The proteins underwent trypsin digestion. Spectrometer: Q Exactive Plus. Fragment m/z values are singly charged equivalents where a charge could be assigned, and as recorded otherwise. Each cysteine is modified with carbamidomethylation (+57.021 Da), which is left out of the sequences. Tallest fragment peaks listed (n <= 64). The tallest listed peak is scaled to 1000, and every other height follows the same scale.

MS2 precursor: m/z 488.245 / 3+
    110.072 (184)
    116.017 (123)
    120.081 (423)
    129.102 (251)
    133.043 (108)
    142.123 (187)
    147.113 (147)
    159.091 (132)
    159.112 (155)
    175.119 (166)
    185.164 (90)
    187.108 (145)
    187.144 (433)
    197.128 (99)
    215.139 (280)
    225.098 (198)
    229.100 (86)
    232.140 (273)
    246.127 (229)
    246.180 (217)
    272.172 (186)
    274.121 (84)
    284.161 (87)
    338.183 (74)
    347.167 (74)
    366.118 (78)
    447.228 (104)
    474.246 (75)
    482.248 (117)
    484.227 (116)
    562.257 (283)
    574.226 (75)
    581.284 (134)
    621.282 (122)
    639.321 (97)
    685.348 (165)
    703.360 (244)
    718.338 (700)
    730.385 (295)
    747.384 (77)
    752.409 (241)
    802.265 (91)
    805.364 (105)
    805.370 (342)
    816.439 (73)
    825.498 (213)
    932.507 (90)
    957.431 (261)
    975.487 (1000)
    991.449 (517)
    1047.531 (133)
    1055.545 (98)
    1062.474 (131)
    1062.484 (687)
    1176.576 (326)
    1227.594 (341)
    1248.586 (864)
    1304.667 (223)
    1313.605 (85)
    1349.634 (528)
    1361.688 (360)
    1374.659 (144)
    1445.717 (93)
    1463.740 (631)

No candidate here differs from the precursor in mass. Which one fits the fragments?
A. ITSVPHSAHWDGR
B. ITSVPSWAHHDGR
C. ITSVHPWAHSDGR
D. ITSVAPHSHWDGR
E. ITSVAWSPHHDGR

E fits best. Looking at matched b and y ions, we get 8 for A, 10 for B, 8 for C, 9 for D and 13 for E.

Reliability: 99%
Assigned peaks:
imm. H: 110.072
imm. W: 159.091
y1: 175.119
a2: 187.144
b2-H2O: 197.128
b2: 215.139
y2: 232.140
b3-H2O: 284.161
y3: 347.167
y4: 484.227
y10++: 581.284
y5: 621.282
y6: 718.338
y7: 805.370
y8: 991.449
y9: 1062.484
y11: 1248.586
y12: 1349.634